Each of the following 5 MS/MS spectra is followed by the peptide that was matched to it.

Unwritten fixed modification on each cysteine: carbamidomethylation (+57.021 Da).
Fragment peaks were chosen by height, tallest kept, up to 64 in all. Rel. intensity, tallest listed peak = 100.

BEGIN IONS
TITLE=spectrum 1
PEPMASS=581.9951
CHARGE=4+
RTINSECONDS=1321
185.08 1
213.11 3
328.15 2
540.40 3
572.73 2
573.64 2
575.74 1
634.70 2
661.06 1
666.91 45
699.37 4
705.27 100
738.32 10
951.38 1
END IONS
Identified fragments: y8^2 = 540.40 | y16^3 = 666.91 | y17^3 +D = 705.27 | y18^3 +V = 738.32 | b2 +IV = 213.11 | b3 +D = 328.15
Top candidate: IVDPGHYFAMDDHYMENDR
Confidence: 0.90
Intensity explained: 92%; Cleavages seen: 4 of 18; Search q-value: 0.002

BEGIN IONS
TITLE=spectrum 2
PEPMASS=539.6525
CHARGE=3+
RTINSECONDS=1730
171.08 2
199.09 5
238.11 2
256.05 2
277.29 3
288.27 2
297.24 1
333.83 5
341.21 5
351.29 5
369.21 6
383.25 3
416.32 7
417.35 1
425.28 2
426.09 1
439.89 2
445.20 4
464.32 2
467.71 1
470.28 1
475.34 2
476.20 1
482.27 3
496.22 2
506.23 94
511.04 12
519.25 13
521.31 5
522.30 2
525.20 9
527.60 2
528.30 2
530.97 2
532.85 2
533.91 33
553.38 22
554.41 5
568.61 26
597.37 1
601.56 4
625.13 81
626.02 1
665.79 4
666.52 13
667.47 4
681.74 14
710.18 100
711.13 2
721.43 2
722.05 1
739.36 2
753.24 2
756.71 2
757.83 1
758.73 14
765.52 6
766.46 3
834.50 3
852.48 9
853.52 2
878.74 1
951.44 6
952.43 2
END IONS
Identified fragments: y2 +LR = 288.27 | y3 +Q = 416.32 | y4 +H = 553.38 | y4^2 = 277.29 | y5 +L = 666.52 | y5^2 = 333.83 | y6 +V = 765.52 | y6^2 = 383.25 | y7^2 +L = 439.89 | y8^2 +A = 475.34 | y9^2 +A = 511.04 | y10^2 +D = 568.61 | y11^2 +I = 625.13 | y12^2 +L = 681.74 | y13^2 +G = 710.18 | y14^2 +P = 758.73 | y14^3 = 506.23 | b2 +TP = 199.09 | b3 +G = 256.05 | b4 +L = 369.21 | b5 +I = 482.27 | b8 +DAA = 739.36 | b9 +L = 852.48 | b10 +V = 951.44 | b12^2 +LH = 601.56 | b4-H2O = 351.29 | b9-H2O = 834.50 | a2 = 171.08 | prec-H2O^3 = 533.91 | y3 isotope = 417.35 | y4 isotope = 554.41 | y5 isotope = 667.47 | y6 isotope = 766.46 | b9 isotope = 853.52 | b10 isotope = 952.43
Top candidate: TPGLIDAALVLHQLR
Confidence: 0.99
Intensity explained: 86%; Cleavages seen: 13 of 14; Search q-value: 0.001

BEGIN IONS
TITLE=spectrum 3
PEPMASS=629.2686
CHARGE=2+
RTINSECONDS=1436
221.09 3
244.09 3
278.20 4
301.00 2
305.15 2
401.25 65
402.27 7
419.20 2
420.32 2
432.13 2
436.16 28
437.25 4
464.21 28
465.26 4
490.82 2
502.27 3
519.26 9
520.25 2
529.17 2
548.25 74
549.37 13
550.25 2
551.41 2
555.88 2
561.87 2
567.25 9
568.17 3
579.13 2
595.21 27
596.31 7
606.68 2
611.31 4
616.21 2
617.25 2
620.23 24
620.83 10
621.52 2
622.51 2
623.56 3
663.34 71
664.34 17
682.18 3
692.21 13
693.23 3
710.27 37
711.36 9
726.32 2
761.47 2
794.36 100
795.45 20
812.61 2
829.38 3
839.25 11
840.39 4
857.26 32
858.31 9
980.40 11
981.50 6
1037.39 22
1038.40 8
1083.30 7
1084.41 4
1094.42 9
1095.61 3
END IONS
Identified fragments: y3 +PER = 401.25 | y4 +F = 548.25 | y5 +D = 663.34 | y6 +M = 794.36 | y7 +W = 980.40 | y8 +G = 1037.39 | y8^2 = 519.26 | y9 +G = 1094.42 | b2 +YG = 221.09 | b3 +G = 278.20 | b4 +W = 464.21 | b5 +M = 595.21 | b6 +D = 710.27 | b7 +F = 857.26 | b9 +PE = 1083.30 | b6-H2O = 692.21 | b7-H2O = 839.25 | a4 = 436.16 | a5 = 567.25 | a6 = 682.18 | a7 = 829.38 | prec-H2O^2 = 620.23 | y3 isotope = 402.27 | b4 isotope = 465.26 | y4 isotope = 549.37 | b5 isotope = 596.31 | y5 isotope = 664.34 | b6 isotope = 711.36 | y6 isotope = 795.45 | b7-H2O isotope = 840.39 | b7 isotope = 858.31 | y7 isotope = 981.50 | y8 isotope = 1038.40 | b9 isotope = 1084.41 | y9 isotope = 1095.61
Top candidate: YGGWMDFPER
Confidence: 0.99
Intensity explained: 91%; Cleavages seen: 8 of 9; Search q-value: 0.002

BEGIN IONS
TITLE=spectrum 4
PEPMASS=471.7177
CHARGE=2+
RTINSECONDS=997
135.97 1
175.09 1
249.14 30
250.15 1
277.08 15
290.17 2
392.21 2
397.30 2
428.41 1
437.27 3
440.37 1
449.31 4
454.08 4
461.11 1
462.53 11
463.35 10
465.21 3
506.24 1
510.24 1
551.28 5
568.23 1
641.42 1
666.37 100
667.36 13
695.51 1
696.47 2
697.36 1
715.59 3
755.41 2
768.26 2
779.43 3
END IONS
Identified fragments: y1 +R = 175.09 | y2 +D = 290.17 | y3 +F = 437.27 | y4 +N = 551.28 | y5 +D = 666.37 | y6 +I = 779.43 | b2 +YI = 277.08 | b3 +D = 392.21 | b4 +N = 506.24 | b6 +FD = 768.26 | a2 = 249.14 | prec-H2O^2 = 462.53 | y5 isotope = 667.36
Top candidate: YIDNFDR
Confidence: 0.99
Intensity explained: 82%; Cleavages seen: 6 of 6; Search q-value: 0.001

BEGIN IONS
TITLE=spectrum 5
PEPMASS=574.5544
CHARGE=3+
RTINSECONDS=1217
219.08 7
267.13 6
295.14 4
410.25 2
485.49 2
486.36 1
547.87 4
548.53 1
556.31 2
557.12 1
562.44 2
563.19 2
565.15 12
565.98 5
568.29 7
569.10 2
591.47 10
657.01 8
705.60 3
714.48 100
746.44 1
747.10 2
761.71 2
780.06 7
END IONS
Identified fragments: y9^2 = 547.87 | y10^2 +S = 591.47 | y11^2 +M = 657.01 | y12^2 +D = 714.48 | y13^2 +M = 780.06 | b2 +YM = 295.14 | b3 +D = 410.25 | y12-H2O^2 = 705.60 | a2 = 267.13
Top candidate: YMDMSGYQMDMHGR
Confidence: 0.90
Intensity explained: 75%; Cleavages seen: 5 of 13; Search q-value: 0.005

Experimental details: Sampled organism(s): Doryteuthis pealeii. Chromatophore cells lysed in sample buffer and separated by SDS-PAGE; lanes cut into bands, reduced, alkylated and digested in gel with trypsin. Nano-LC on a PepMap C18 column, LTQ Orbitrap XL, data-dependent CID MS/MS in the ion trap. Digest: trypsin. The method of fragmentation was CID. Fragment tolerance: 0.5 m/z.